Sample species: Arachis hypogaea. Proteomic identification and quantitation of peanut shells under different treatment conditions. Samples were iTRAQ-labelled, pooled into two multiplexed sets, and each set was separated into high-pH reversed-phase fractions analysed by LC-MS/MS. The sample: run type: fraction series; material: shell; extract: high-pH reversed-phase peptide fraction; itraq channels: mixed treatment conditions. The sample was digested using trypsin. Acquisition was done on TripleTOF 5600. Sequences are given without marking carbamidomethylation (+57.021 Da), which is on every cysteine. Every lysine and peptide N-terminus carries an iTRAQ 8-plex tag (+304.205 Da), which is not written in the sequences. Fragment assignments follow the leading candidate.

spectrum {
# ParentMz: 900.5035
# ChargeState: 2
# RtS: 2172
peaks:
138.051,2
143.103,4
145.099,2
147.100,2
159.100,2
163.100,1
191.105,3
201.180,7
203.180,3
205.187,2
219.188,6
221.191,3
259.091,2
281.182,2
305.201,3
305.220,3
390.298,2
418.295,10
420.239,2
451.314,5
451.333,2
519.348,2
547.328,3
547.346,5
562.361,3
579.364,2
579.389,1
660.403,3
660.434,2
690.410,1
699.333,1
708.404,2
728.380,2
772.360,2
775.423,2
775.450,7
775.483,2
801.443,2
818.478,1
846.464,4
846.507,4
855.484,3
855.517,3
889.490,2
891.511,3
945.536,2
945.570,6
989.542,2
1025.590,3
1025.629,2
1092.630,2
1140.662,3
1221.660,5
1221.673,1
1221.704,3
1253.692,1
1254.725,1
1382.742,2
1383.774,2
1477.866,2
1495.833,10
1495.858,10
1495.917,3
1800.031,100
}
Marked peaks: y1 +K = 451.31; y4 +FEQ = 855.48; y6 +AV = 1025.59; y8 +LD = 1253.69; y9 +E = 1382.74; b1 +L = 418.30; b2 +E = 547.35; b3 +L = 660.43; b4 +D = 775.45; b6 +AV = 945.57; b7 +F = 1092.63; b8 +E = 1221.67; y2-17 = 562.36; y3-18 = 690.41; a1 = 390.30; a2 = 519.35; precursor-18^2 = 891.51; precursor = 1800.03
Peptide candidates: {"LELDAVFEQK": 0.99}
Molecular formula: C68[13C]14H134N18[15N]2O24
Calculated monoisotopic mass: 1799.0290 Da
Explained intensity: 54%
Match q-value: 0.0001
Observed mass: 1798.992 Da